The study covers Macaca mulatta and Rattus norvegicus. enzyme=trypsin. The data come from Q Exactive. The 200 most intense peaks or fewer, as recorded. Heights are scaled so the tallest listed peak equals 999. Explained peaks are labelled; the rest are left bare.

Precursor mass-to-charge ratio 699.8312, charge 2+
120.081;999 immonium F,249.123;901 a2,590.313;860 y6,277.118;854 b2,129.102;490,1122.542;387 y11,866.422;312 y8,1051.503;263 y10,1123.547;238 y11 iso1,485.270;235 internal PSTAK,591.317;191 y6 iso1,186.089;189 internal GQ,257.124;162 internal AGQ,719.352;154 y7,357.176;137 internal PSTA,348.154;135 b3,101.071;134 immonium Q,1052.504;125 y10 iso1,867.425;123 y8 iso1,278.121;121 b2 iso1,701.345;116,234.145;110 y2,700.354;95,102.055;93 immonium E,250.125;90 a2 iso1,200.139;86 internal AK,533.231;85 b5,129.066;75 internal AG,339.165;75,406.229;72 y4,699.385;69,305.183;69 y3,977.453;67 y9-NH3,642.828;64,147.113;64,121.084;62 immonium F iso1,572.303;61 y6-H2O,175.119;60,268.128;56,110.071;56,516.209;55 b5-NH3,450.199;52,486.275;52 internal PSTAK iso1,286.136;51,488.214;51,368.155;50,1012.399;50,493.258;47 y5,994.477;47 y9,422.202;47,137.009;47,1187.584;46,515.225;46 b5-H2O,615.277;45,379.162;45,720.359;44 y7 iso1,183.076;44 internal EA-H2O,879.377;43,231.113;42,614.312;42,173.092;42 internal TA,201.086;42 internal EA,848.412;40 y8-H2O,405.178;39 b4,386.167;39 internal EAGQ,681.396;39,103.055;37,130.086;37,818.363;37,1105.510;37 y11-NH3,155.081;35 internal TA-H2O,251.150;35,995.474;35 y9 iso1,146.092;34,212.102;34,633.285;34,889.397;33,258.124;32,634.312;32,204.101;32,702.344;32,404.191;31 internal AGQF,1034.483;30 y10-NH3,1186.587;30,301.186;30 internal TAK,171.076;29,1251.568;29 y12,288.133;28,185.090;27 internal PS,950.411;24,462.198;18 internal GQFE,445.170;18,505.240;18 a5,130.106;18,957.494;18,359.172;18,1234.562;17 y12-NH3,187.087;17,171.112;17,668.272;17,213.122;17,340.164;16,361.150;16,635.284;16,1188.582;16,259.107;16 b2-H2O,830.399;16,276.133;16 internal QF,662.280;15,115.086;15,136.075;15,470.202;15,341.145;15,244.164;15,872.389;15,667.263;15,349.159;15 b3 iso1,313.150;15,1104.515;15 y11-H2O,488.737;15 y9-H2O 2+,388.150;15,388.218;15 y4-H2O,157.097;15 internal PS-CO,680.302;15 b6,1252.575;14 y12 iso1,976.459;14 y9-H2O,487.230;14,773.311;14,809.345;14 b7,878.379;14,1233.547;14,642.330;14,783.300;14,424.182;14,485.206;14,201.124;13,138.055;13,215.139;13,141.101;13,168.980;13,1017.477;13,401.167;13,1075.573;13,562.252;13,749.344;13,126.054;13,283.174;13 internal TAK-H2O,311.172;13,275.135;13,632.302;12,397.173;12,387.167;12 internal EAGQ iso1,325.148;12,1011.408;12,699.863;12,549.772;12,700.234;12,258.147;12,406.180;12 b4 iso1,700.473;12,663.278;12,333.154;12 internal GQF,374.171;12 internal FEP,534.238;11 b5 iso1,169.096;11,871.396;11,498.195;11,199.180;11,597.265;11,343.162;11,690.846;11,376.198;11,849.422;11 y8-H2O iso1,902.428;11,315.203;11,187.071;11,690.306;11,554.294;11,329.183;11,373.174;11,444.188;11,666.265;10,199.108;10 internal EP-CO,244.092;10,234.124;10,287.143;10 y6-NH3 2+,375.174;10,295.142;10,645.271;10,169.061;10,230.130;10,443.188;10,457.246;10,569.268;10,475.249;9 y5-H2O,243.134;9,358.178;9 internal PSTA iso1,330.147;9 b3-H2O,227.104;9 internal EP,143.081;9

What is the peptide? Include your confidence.
FEAGQFEPSTAKS 0.99